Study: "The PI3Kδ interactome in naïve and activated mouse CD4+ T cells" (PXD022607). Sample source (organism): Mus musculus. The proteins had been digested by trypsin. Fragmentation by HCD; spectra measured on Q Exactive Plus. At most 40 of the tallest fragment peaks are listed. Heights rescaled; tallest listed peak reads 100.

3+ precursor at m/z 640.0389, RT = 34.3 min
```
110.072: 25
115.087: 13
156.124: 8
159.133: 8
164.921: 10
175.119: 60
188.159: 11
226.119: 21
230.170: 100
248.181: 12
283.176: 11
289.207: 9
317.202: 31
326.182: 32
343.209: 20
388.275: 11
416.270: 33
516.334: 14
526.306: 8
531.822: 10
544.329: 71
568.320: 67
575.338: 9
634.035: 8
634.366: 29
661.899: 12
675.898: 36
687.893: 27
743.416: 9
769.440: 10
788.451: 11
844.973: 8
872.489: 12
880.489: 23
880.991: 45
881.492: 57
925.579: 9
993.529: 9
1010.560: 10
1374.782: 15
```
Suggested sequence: [TMT6plex]-SVQPQSHK[TMT6plex]PQPAR, secure, 99%
Molecular formula: C78[13C]8H142N24[15N]2O23
Error: -0.1 ppm
Matched intensity: 73%
Bonds covered: 9 of 12
From protein: La-related protein 1 (Larp1, Q6ZQ58)
Location: 159-171
Order not fixed by the main ion series: P4-Q5, P9-Q10, P11-A12
Fragment annotation: 175.119: y1, 343.209: y3, 568.320: y5, 925.579: y6, 531.822: y7++, 575.338: y8++, 1374.782: y10, 687.893: y10++, 317.202: b1, 416.270: b2, 544.329: b3, 769.440: b5, 993.529: b7, 675.898: b8++, 788.451: b10++, 326.182: y3-NH3, 743.416: y11-NH3++, 289.207: a1, 388.275: a2, 516.334: a3, 634.035: parent-H2O+++, 634.366: parent-NH3+++, 226.119: internal-QP, 110.072: H immonium, 230.170: intact tag